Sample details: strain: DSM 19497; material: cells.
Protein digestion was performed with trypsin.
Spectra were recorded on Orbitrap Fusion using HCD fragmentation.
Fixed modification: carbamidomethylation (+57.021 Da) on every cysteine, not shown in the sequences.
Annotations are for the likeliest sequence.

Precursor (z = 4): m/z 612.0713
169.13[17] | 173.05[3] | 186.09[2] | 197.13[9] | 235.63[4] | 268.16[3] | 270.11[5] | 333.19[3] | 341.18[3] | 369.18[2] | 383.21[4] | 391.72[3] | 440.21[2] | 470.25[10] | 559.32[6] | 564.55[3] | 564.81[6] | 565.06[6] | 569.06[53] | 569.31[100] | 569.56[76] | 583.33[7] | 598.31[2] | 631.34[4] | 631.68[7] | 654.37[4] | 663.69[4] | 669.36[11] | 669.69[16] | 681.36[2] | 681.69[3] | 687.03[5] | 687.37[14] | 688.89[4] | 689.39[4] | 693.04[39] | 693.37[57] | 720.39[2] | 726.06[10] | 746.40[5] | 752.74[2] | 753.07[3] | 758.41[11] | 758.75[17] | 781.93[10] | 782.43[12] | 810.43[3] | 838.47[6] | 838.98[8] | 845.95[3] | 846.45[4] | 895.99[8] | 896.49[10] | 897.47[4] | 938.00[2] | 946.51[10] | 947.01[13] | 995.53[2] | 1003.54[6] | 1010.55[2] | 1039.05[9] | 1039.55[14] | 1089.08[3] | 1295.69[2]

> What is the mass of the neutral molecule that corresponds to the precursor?
The value is 2444.256 Da, the product of (m/z − 1.00728) and 4.

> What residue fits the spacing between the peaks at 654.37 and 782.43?
Taking the difference yields 128.06, in agreement with glutamine (Q), residue mass 128.06.

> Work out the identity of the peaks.
333.19 y3 +TGR, 470.25 y4 +H, 235.63 y4++, 583.33 y5 +L, 654.37 y6 +A, 782.43 y7 +Q, 391.72 y7++, 1010.55 y9 +LD, 688.89 y12++ +RPL, 781.93 y13++ +W, 838.47 y14++ +L, 559.32 y14+++, 895.99 y15++ +D, 946.51 y16++ +T, 631.34 y16+++, 1003.54 y17++ +N, 669.36 y17+++, 1039.05 y18++ +A, 693.04 y18+++, 726.06 y19+++ +V, 758.41 y20+++ +P, 569.06 y20++++, 173.05 b2 +GD, 270.11 b3 +P, 369.18 b4 +V, 440.21 b5 +A, 383.21 y7-NH3++, 938.00 y16-NH3++, 341.18 a4, 268.16 int(PVA), 569.31 y20++++ iso1, 569.56 y20++++ iso2, 631.68 y16+++ iso1, 669.69 y17+++ iso1, 689.39 y12++ iso1, 693.37 y18+++ iso1, 758.75 y20+++ iso1, 838.98 y14++ iso1, 896.49 y15++ iso1, 947.01 y16++ iso1, 1039.55 y18++ iso1

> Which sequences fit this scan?
GDPVANTDLWRPLLDQALHTGR, probability 99%